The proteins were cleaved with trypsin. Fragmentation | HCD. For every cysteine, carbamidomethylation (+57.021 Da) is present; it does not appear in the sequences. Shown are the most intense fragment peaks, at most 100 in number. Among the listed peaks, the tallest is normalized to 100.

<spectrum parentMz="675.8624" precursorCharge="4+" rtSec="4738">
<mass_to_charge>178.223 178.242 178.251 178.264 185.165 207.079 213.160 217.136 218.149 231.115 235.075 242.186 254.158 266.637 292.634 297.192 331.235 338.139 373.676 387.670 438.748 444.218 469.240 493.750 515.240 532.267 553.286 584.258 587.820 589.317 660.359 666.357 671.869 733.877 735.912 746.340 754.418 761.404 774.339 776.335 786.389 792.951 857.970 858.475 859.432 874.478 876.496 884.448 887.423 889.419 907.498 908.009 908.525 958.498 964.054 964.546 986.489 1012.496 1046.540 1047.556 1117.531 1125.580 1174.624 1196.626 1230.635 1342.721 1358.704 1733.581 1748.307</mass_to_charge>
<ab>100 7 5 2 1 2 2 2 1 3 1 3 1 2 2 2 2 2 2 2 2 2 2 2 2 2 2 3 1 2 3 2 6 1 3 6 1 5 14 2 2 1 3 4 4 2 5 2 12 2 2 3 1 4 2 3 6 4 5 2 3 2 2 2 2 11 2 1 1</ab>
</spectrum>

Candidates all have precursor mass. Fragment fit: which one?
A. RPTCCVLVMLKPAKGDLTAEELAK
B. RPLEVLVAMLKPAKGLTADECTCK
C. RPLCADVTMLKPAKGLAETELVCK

RPTCCVLVMLKPAKGDLTAEELAK, choice A. b and y ions matched: 27 for A, 1 for B and 2 for C.

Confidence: near certain, 99%
Labelled peaks: 218.149 = y2, 331.235 = y3, 589.317 = y5, 660.359 = y6, 761.404 = y7, 874.478 = y8, 1046.540 = y10, 1174.624 = y11, 587.820 = y11^2+, 1342.721 = y13, 671.869 = y13^2+, 735.912 = y14^2+, 857.970 = y16^2+, 907.498 = y17^2+, 964.054 = y18^2+, 254.158 = b2, 515.240 = b4, 338.139 = b5^2+, 774.339 = b6, 387.670 = b6^2+, 887.423 = b7, 444.218 = b7^2+, 986.489 = b8, 493.750 = b8^2+, 1117.531 = b9, 1230.635 = b10, 1358.704 = b11, 1047.556 = b19-H2O^2+, 746.340 = a6, 859.432 = a7, 958.498 = a8, 297.192 = int(KPA), 469.240 = int(PAKGD), 858.475 = y16^2+ 13C